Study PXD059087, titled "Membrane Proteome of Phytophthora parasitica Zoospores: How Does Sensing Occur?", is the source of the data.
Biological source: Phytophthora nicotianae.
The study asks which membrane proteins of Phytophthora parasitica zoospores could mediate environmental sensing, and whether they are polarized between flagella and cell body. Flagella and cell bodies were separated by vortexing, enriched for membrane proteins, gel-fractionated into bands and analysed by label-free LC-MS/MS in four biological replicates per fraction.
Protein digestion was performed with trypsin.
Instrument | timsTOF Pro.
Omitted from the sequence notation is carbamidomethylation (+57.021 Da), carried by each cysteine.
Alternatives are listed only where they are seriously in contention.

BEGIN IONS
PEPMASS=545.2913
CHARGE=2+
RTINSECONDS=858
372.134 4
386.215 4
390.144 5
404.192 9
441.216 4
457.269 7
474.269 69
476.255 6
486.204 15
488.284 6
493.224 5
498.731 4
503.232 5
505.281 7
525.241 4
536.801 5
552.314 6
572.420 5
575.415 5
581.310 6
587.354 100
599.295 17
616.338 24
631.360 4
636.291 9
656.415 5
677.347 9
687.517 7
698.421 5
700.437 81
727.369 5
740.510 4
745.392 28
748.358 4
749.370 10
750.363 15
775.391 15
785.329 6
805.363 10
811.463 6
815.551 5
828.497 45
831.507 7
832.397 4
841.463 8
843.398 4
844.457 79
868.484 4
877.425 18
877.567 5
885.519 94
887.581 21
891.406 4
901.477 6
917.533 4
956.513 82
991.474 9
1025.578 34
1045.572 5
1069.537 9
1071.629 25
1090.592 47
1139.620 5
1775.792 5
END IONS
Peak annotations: 474.27 y4, 587.35 y5 +L, 700.44 y6 +I, 828.50 y7 +Q, 885.52 y8 +G, 390.14 b4, 503.23 b5 +I, 811.46 y7-NH3, 868.48 y8-NH3, 372.13 b4-H2O, 486.20 b5-NH3, 552.31 b6-CH4SO
Potential peptides:
  GM[Oxidation]GQILPTTR (99%)
Mods: oxidation on M2 | Monoisotopic mass: 1088.5648 Da | Intensity explained: 41% | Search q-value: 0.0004 | Precursor neutral mass: 1088.568 Da